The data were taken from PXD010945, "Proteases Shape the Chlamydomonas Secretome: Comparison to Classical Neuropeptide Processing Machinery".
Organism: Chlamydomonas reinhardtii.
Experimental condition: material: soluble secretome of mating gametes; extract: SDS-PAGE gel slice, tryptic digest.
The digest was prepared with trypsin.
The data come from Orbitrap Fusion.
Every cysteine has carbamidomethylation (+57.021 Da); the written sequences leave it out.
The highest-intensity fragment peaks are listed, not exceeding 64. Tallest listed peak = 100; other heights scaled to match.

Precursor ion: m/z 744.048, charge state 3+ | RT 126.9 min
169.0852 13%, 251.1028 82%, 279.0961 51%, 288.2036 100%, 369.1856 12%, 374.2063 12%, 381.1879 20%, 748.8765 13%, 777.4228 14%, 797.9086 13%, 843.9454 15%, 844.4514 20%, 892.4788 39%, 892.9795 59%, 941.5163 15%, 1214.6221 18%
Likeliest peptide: DYAPPPYLVSNVHLNFDLR
Assignment confidence: probable, 90%
PTMs: none | Chemical formula: C104H152N26O29 | Theoretical neutral mass: 2229.1219 Da | Bond coverage: 6 of 18 | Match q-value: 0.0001 | Measured neutral mass: 2229.122 Da | Residues the ladder does not order: D1-Y2, A3-P4, P6-V9, S10-H13, L14-D17, L18-R19
Peak identities:
169.0852 13% "none", 251.1028 82% "a2+", 279.0961 51% "b2+", 288.2036 100% "y2+", 369.1856 12% "none", 374.2063 12% "PYL internal", 381.1879 20% "none", 748.8765 13% "none", 777.4228 14% "y6+", 797.9086 13% "none", 843.9454 15% "y14++", 844.4514 20% "y14++ M+1", 892.4788 39% "y15++", 892.9795 59% "y15++ M+1", 941.5163 15% "none", 1214.6221 18% "y10+"